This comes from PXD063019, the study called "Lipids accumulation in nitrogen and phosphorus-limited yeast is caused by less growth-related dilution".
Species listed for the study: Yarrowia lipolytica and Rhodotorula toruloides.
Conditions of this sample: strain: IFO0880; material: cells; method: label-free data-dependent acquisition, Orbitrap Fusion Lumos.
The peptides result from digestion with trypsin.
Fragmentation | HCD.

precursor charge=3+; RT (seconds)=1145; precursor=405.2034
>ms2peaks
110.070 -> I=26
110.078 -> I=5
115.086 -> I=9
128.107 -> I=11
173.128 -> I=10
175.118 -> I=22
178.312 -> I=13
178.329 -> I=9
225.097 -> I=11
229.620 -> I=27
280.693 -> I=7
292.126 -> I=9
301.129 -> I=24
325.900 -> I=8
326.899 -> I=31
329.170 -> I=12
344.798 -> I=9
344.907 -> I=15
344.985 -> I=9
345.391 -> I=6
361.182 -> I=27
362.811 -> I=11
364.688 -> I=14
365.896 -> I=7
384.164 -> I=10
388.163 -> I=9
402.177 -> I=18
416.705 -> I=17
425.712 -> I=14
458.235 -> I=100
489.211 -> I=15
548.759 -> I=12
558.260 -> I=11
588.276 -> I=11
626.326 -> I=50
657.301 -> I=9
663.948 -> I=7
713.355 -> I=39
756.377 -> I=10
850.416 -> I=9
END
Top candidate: VTYHSPAPGER, probability 99%
Share of listed intensity explained: 69%
Assignments:
  175.118 y1
  361.182 y3
  458.235 y4
  229.620 y4^2
  626.326 y6
  713.355 y7
  850.416 y8
  425.712 y8^2
  588.276 b5
  756.377 b7
  416.705 y8-H2O^2
  548.759 y10-H2O^2
  173.128 a2
  225.097 internal HS
  301.129 internal YH
  384.164 internal TYH-H2O
  388.163 internal YHS
  402.177 internal TYH
  489.211 internal TYHS
  110.070 immonium H